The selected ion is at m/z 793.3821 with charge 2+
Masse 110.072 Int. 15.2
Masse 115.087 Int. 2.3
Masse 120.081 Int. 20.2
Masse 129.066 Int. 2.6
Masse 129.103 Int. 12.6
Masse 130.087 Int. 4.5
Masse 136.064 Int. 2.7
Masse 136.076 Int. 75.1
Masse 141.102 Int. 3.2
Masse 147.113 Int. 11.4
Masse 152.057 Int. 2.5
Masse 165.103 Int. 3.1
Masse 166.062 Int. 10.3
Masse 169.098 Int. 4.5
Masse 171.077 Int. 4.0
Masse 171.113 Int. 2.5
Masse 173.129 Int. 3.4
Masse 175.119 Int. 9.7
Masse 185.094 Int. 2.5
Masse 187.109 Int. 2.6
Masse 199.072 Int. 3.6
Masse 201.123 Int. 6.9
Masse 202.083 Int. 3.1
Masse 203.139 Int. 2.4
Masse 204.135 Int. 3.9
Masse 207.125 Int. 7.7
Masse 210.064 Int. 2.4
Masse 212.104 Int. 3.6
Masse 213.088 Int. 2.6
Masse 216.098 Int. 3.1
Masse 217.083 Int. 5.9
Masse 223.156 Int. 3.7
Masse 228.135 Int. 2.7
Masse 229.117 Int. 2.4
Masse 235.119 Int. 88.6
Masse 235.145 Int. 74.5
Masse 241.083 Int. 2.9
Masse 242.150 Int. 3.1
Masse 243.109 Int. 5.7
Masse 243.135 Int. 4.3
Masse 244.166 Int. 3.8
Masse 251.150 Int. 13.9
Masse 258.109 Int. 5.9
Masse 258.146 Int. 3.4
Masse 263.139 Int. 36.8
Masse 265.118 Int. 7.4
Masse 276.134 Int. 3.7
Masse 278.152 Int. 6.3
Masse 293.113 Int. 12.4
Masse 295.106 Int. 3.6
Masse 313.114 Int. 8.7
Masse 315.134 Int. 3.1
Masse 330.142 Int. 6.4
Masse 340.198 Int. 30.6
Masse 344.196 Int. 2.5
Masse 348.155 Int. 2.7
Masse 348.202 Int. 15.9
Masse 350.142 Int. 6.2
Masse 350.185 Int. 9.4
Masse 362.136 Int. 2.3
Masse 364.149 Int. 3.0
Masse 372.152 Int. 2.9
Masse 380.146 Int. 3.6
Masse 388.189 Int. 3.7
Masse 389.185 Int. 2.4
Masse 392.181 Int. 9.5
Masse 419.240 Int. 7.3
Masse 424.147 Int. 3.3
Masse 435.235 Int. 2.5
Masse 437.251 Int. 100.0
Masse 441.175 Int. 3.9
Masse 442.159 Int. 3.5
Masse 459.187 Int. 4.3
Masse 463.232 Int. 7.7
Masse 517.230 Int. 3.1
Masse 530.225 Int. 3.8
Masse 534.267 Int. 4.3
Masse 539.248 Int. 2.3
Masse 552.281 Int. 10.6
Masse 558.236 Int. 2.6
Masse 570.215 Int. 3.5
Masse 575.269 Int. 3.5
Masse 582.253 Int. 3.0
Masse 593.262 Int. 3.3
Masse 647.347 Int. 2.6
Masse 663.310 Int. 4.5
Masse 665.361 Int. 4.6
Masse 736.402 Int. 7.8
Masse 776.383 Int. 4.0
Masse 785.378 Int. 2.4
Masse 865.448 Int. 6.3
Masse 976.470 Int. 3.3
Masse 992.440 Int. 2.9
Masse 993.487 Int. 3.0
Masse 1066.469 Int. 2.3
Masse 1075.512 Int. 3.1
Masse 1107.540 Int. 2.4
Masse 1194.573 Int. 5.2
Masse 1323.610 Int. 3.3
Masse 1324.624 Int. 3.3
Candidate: VYESNQEAIDPHLA
ID confidence: 0.99
PTMs: none
Precursor error: +4.8 ppm
Cleavages seen: 11 of 13
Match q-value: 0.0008
Precursor neutral mass: 1584.750 Da
Residues the ladder does not order: V1-Y2, L13-A14
Interpreted peaks:
203.14: y2
340.20: y3
437.25: y4
552.28: y5
665.36: y6
736.40: y7
865.45: y8
993.49: y9
1107.54: y10
1194.57: y11
1323.61: y12
263.14: b2
392.18: b3
593.26: b5
419.24: y4-H2O
534.27: y5-H2O
647.35: y6-H2O
976.47: y9-NH3
235.15: a2
185.09: internal DP-CO
199.07: internal ES-H2O
201.12: internal ID-CO
202.08: internal SN
207.13: internal PH-CO
213.09: internal DP
217.08: internal ES
223.16: internal HL-CO
229.12: internal ID
235.12: internal PH
243.11: internal NQ
251.15: internal HL
258.11: internal QE
265.12: internal YE-CO
293.11: internal YE
330.14: internal SNQ
348.20: internal PHL
362.14: internal YES-H2O
372.15: internal NQE
380.15: internal YES
463.23: internal IDPH
110.07: immonium H
136.08: immonium Y
1324.62: y12 M+1

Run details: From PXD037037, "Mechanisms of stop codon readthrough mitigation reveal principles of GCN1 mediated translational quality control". Species listed for the study: Caenorhabditis elegans and Homo sapiens. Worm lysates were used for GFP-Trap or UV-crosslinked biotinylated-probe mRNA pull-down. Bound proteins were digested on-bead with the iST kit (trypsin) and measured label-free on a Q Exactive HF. Digestion protease: trypsin. Which instrument and fragmentation? Q Exactive HF and HCD.